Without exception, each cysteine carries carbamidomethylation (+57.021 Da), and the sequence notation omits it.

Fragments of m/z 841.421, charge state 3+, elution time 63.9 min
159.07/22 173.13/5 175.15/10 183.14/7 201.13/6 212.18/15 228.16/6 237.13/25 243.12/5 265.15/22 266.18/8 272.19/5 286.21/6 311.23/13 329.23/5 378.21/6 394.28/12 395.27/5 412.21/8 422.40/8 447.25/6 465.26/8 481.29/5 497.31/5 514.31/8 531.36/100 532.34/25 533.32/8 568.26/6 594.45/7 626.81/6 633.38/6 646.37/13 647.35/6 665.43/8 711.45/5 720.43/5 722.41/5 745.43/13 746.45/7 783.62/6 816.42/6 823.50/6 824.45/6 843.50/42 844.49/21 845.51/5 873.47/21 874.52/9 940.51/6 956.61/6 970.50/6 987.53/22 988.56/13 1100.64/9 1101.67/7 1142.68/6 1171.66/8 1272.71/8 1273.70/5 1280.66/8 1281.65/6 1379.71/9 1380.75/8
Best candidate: TYLSFAGAEPNVTALNGAVDPMQR - confident, 99%
Chemical formula: C110H172N30O36S; Calculated mass: 2521.2271 Da; Intensity explained: 54%; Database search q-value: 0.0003; Protein: Uncharacterized protein (Tb11.47.0020, Q387C3)
Interpreted peaks: 175.15 y1+, 237.13 a2+, 265.15 b2+, 286.21 y2-NH3+, 378.21 b3+, 447.25 b4-H2O+, 465.26 b4+, 514.31 y4-NH3+, 531.36 y4+, 532.34 y4+ M+1, 646.37 y5+, 647.35 y5+ M+1, 665.43 b6-H2O+, 722.41 b7-H2O+, 745.43 y6+, 746.45 y6+ M+1, 816.42 y7+, 873.47 y8+, 874.52 y8+ M+1, 940.51 b9+, 970.50 y9-NH3+, 987.53 y9+, 988.56 y9+ M+1, 1100.64 y10+, 1171.66 y11+, 1272.71 y12+, 1273.70 y12+ M+1

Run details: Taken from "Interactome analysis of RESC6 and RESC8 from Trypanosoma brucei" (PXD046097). The biological material was derived from Trypanosoma brucei. Biotin labelling (100 µM, 20 min), mitochondrial isolation, streptavidin bead pulldown, SDS-aided on-bead precipitation and trypsin digestion; nano-LC on a 65 cm CSH C18 column, Orbitrap Fusion Lumos, DDA with HCD and ion trap MS2. Protease: trypsin. Instrument and fragmentation method: Orbitrap Fusion Lumos, HCD. MS2 resolution: low (0.5 m/z tolerance).